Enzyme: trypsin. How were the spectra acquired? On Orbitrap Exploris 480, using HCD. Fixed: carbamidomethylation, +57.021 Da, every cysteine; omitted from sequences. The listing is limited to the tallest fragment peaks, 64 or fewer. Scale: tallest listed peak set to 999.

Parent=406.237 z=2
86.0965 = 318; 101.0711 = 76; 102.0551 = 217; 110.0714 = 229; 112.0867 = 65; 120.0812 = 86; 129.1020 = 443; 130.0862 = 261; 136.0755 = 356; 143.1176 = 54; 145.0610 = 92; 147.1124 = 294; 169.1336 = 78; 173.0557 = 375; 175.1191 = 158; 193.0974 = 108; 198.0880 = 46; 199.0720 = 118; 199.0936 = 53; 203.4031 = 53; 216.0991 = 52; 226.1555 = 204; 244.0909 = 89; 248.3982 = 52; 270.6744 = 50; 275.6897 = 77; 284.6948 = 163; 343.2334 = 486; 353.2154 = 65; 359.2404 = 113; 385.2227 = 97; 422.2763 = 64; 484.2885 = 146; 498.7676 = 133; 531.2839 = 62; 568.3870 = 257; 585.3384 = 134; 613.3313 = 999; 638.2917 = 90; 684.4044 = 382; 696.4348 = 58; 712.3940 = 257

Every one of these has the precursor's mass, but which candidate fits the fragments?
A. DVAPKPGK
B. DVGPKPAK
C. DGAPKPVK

Option C, DGAPKPVK. How many b and y ions does each candidate match? 2 for A, 3 for B and 7 for C.

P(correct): 0.95
Matched peaks: 129.1020 y1-H2O, 130.0862 y1-NH3, 145.0610 a2, 147.1124 y1, 173.0557 b2, 216.0991 a3, 244.0909 b3, 284.6948 y5++, 343.2334 y3, 422.2763 internal-PKPV, 568.3870 y5, 696.4348 y7